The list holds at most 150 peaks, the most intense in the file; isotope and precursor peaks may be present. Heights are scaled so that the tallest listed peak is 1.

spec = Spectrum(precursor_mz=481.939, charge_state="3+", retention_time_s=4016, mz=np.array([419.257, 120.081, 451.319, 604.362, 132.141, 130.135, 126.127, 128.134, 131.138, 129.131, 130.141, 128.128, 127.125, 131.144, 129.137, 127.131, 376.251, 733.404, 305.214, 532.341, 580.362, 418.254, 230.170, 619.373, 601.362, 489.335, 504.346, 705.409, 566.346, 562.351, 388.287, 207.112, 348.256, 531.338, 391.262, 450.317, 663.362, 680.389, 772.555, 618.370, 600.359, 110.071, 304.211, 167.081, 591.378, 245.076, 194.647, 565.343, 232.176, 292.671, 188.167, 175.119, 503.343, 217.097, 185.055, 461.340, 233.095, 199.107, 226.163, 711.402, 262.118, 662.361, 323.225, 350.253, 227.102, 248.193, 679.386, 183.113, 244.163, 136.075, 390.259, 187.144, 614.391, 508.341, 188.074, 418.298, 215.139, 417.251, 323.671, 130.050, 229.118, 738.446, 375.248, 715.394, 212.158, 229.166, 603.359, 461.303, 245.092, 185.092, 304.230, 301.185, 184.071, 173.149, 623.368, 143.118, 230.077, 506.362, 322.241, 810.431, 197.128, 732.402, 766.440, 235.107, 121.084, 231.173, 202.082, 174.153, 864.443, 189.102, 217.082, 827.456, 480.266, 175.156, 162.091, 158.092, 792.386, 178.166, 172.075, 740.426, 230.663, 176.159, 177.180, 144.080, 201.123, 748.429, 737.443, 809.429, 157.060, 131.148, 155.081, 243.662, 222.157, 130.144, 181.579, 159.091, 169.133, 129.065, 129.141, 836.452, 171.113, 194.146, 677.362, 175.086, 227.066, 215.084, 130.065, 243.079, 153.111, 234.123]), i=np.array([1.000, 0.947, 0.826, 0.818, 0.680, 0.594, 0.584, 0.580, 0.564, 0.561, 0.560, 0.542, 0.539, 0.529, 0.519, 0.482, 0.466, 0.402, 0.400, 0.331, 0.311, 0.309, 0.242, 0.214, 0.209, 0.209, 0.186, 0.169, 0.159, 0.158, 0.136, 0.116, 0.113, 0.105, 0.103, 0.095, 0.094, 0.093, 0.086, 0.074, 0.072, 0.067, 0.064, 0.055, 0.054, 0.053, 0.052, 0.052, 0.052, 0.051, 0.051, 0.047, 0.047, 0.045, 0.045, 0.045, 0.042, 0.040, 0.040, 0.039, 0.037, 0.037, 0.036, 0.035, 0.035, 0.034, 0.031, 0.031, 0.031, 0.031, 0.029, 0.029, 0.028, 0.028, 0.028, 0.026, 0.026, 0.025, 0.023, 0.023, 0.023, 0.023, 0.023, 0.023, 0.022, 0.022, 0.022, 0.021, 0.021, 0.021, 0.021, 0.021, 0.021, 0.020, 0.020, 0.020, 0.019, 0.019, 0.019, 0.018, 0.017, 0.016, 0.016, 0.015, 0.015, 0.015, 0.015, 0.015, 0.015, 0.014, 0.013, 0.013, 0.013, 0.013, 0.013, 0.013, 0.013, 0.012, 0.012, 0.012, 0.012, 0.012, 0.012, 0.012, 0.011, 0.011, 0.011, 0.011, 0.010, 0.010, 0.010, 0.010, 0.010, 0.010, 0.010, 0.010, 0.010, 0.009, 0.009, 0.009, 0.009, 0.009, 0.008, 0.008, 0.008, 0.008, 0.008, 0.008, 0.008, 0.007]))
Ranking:
1. [TMTpro]-ALDEMEK[TMTpro], 0.99
PTMs: a TMTpro tag on the N-terminus and a TMTpro tag on K7
Molecular formula: C50[13C]14H108N10[15N]4O20S
Backbone bonds with an ion: 6 of 6
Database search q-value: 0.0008
Protein's organism: Mus musculus
Measured neutral mass: 1442.795 Da
Matched peaks:
m/z 126.127: reporter ion
m/z 127.125: reporter ion
m/z 127.131: reporter ion
m/z 128.128: reporter ion
m/z 128.134: reporter ion
m/z 129.131: reporter ion
m/z 129.137: reporter ion
m/z 129.141: reporter ion
m/z 130.135: reporter ion
m/z 130.141: reporter ion
m/z 130.144: reporter ion
m/z 131.138: reporter ion
m/z 131.144: reporter ion
m/z 131.148: reporter ion
m/z 132.141: reporter ion
m/z 226.163: y1++
m/z 305.214: tag ion
m/z 348.256: a1+
m/z 376.251: b1+
m/z 451.319: y1+
m/z 461.340: a2+
m/z 489.335: b2+
m/z 562.351: y2-H2O+
m/z 580.362: y2+
m/z 604.362: b3+
m/z 705.409: a4+
m/z 711.402: y3+
m/z 715.394: b4-H2O+
m/z 733.404: b4+
m/z 836.452: a5+
m/z 864.443: b5+

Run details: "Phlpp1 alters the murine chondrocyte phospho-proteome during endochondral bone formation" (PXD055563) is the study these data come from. The analysed material came from Mus musculus. The peptides result from digestion with trypsin. Instrument = Orbitrap Fusion Lumos.